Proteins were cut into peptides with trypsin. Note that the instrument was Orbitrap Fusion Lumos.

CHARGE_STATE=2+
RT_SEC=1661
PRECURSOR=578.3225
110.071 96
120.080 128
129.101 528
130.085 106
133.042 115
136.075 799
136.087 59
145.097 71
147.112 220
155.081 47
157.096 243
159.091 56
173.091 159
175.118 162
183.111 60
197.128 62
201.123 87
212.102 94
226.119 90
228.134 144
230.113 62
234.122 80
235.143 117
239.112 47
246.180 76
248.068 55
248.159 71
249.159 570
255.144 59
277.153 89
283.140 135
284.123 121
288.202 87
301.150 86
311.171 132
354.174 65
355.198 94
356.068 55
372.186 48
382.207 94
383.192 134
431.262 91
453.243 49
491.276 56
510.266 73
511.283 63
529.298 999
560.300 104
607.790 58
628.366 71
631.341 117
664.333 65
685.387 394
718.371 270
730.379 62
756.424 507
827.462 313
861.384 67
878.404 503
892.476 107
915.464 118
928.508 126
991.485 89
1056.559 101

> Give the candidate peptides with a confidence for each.
VGATAAGVPGEVK - very high

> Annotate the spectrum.
529.298 y5, 129.101 a2, 756.424 y8, 685.387 y7, 827.462 y9, 157.096 b2, 147.112 y1, 173.091 int. AT, 228.134 b3, 383.192 int. VPGE, 311.171 b4-H2O, 928.508 y10, 284.123 int. PGE, 130.085 y1-NH3, 1056.559 y12, 212.102 int. GAT-H2O, 382.207 b5-H2O, 301.150 int. GATA, 246.180 y2, 510.266 b7-H2O, 628.366 y6, 145.097 int. AT-CO, 511.283 y5-H2O, 197.128 int. VP, 230.113 int. GAT, 491.276 y11-H2O++, 453.243 b6-H2O, 155.081 int. PG

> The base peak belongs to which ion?
Ion y5 is the peak at m/z 529.298: the last 5 residues (PGEVK), charge 1+.

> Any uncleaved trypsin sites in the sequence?
No site was missed.

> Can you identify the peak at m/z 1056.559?
For m/z 1056.559, the assignment is y12: the last 12 residues (GATAAGVPGEVK), charge 1+.

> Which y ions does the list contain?
y1, y2, y5, y6, y7, y8, y9, y10 and y12.